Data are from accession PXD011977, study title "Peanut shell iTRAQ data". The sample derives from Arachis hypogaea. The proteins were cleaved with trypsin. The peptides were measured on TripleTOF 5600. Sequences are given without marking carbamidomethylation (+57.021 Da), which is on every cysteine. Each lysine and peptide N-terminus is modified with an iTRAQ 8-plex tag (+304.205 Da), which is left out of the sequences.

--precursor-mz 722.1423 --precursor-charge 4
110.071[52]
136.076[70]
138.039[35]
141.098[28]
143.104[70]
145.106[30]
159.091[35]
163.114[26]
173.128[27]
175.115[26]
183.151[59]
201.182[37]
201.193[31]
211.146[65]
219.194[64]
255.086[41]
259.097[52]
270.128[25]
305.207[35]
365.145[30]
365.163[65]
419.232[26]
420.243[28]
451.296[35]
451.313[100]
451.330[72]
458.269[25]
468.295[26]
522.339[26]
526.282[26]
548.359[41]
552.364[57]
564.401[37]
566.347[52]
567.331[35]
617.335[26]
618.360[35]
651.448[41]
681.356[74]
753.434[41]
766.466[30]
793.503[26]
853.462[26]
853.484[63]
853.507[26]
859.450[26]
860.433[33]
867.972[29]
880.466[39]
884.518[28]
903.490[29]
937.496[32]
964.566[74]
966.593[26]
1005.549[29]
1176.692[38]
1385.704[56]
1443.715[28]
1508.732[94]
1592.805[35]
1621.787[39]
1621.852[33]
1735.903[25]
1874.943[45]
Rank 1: YNAGLNFTHADLIASLTVNDK
Estimated probability: 90%
Could also be: none found
Molecular formula: C115[13C]14H205N33[15N]2O39 | Error: -5.0 ppm | Intensity explained: 23% | Protein's organism: Arachis hypogaea | Observed mass: 2884.540 Da
Ions assigned: {"H immonium": 110.071, "Y immonium": 136.076, "y1": 451.313, "y2": 566.347, "y8-H2O^2": 567.331, "b13-NH3^2": 859.450, "b13^2": 867.972, "b14^2": 903.490, "b6": 937.496, "b11": 1508.732, "b12": 1621.852, "b15-H2O": 1874.943}